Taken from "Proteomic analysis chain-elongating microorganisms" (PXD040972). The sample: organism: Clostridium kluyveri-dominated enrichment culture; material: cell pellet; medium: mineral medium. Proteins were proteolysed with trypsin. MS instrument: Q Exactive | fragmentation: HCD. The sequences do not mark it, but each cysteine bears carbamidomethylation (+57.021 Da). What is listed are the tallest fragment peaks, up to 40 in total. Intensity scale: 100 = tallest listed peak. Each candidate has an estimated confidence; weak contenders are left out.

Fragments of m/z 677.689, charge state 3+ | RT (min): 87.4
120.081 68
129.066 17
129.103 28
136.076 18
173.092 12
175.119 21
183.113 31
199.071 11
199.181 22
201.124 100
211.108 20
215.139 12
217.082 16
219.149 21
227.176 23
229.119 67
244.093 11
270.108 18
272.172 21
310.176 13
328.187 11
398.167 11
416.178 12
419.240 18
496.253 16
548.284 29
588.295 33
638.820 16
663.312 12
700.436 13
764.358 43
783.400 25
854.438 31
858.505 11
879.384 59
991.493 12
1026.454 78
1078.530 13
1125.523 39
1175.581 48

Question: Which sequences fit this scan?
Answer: GADTALILTPSHASSVFSTR, almost certain, 99%

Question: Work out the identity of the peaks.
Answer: 120.081 Imm-F; 1175.581 y(11); 588.295 y(11)^2+; 854.438 y(8); 783.400 y(7); 175.119 y(1); 129.066 b(2); 638.820 y(12)^2+; 496.253 y(9)^2+; 1078.530 y(10); 416.178 b(5); 991.493 y(9); 244.093 b(3); 398.167 b(5)-H2O

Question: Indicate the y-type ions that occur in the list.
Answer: y1, y7, y8, y9, y10, y11 and y12.